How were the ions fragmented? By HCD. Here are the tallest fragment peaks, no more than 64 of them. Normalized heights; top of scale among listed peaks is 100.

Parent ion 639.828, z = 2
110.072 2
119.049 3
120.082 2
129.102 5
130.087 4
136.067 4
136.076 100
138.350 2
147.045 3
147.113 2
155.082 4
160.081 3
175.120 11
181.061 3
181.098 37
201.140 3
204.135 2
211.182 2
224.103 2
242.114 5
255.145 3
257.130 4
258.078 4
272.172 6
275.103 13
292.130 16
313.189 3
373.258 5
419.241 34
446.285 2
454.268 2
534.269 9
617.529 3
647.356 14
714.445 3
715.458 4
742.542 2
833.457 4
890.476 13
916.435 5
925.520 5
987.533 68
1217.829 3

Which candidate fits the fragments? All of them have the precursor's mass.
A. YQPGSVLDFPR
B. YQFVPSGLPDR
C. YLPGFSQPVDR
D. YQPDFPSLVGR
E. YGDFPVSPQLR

(A)

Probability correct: 0.99
Marked peaks: 136.076: imm(Y), 987.533: y9, 419.241: y3, 292.130: b2, 647.356: y5, 890.476: y8, 275.103: b2-NH3, 175.120: y1, 534.269: y4, 272.172: y2, 242.114: int PGS, 833.457: y7, 155.082: int PG, 255.145: y2-NH3, 454.268: int PGSVL, 120.082: imm(F), 224.103: int PGS-H2O